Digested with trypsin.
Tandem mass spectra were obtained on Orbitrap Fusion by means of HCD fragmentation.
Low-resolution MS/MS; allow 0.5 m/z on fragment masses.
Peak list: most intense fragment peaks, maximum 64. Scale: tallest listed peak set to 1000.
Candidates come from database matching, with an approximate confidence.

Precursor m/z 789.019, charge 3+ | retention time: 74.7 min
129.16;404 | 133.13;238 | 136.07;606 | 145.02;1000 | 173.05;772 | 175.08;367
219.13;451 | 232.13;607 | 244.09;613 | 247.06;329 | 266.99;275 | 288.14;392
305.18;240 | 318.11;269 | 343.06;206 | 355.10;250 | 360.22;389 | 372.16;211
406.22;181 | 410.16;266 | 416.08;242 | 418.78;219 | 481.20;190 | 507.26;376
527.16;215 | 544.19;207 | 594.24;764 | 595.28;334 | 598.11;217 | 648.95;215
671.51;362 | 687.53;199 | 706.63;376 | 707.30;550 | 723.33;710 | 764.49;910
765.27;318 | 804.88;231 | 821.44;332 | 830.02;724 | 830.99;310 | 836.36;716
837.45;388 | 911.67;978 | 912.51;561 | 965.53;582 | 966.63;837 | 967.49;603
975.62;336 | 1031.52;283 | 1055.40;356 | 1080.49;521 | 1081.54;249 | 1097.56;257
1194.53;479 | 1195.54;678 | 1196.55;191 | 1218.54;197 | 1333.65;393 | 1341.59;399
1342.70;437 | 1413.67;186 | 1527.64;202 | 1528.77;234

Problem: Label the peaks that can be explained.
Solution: [(175.08, "y(1) +R"), (232.13, "y(2) +G"), (360.22, "y(3) +K"), (507.26, "y(4) +F"), (594.24, "y(5) +S"), (723.33, "y(6) +E"), (836.36, "y(7) +L"), (418.78, "y(7)²⁺"), (965.53, "y(8) +E"), (1080.49, "y(9) +D"), (1194.53, "y(10) +N"), (598.11, "y(10)²⁺"), (1341.59, "y(11) +F"), (671.51, "y(11)²⁺"), (706.63, "y(12)²⁺ +A"), (1527.64, "y(13) +D"), (764.49, "y(13)²⁺"), (830.02, "y(14)²⁺ +M"), (911.67, "y(15)²⁺ +Y"), (975.62, "y(16)²⁺ +Q"), (173.05, "b(2) +TA"), (288.14, "b(3) +D"), (416.08, "b(4) +Q"), (544.19, "b(5) +Q"), (707.30, "b(6) +Y"), (527.16, "b(5)-NH3"), (145.02, "a(2)"), (136.07, "imm(Y)"), (595.28, "y(5)+i"), (837.45, "y(7)+i"), (1081.54, "y(9)+i"), (1528.77, "y(13)+i")]

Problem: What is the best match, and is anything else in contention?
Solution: TADQQYMDAFNDELESFKGR
Probability correct: 99%